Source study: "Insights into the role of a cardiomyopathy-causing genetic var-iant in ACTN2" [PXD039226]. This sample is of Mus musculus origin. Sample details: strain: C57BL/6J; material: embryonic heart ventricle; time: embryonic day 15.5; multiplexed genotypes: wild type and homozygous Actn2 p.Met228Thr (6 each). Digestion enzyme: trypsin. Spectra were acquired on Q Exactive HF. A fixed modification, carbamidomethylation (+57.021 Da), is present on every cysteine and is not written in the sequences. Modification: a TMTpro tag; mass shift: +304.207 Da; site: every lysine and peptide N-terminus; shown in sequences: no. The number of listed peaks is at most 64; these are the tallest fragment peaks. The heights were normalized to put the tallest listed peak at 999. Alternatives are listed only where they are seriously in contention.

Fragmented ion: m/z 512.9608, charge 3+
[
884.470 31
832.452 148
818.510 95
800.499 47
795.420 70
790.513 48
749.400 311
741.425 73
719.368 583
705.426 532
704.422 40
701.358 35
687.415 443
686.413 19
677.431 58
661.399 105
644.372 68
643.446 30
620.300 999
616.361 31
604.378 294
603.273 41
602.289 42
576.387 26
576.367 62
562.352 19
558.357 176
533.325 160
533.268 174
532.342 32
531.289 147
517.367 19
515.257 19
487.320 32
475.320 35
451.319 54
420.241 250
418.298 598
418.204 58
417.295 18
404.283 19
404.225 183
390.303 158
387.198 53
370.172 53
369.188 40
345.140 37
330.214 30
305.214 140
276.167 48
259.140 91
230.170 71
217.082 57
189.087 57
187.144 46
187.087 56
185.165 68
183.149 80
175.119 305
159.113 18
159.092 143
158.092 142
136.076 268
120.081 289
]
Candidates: {"LWTLVSEQTR": "99%"}
Mass error: -1.7 ppm
Explained intensity: 66%
Cleavages seen: 9 of 9
Residues whose order the peaks leave open: none
Identified fragments: [(158.092, "y1-17"), (159.092, "immonium W"), (175.119, "y1"), (189.087, "internal SE-28"), (217.082, "internal SE"), (259.140, "y2-17"), (276.167, "y2"), (305.214, "intact tag"), (345.140, "internal SEQ"), (387.198, "y3-17"), (390.303, "a1"), (404.225, "y3"), (418.298, "b1"), (515.257, "y4-18"), (533.268, "y4"), (576.387, "a2"), (602.289, "y5-18"), (603.273, "y5-17"), (604.378, "b2"), (620.300, "y5"), (677.431, "a3"), (687.415, "b3-18"), (701.358, "y6-18"), (705.426, "b3"), (719.368, "y6"), (790.513, "a4"), (800.499, "b4-18"), (818.510, "b4"), (832.452, "y7")]